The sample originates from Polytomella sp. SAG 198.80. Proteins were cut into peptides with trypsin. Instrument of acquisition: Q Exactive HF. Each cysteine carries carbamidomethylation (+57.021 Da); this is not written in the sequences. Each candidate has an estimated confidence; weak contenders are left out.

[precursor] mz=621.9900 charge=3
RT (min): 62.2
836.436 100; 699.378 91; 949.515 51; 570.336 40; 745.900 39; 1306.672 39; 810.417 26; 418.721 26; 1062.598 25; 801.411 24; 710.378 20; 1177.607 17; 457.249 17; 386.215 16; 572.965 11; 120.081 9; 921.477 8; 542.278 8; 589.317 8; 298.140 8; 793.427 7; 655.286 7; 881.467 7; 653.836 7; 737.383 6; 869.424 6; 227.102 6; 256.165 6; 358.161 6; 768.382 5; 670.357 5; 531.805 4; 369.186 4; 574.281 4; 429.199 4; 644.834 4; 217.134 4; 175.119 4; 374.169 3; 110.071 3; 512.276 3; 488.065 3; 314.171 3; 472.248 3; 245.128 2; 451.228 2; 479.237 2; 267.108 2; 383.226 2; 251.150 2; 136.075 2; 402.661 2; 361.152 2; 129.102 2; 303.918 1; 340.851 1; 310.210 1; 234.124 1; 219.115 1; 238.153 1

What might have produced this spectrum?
{"FPEALEDLLHELAPNR": 0.99}

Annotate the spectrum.
836.436 → y7
699.378 → y6
949.515 → y8
570.336 → y5
745.900 → y13^2
1306.672 → y11
810.417 → y14^2
418.721 → y7^2
1062.598 → y9
801.411 → y14-H2O^2
710.378 → y12^2
457.249 → y4
386.215 → y3
572.965 → y15^3
120.081 → imm. F
589.317 → y10^2
298.140 → int(PEA)
655.286 → int(PEALED)
653.836 → y11^2
737.383 → y13-NH3^2
227.102 → int(PE)
358.161 → int(LED)
531.805 → y9^2
369.186 → y3-NH3
429.199 → int(ALED)
644.834 → y11-H2O^2
217.134 → a2
175.119 → y1
374.169 → b3
110.071 → imm. H
314.171 → int(EAL)
245.128 → b2
451.228 → int(HELA)
267.108 → int(HE)
251.150 → int(LH)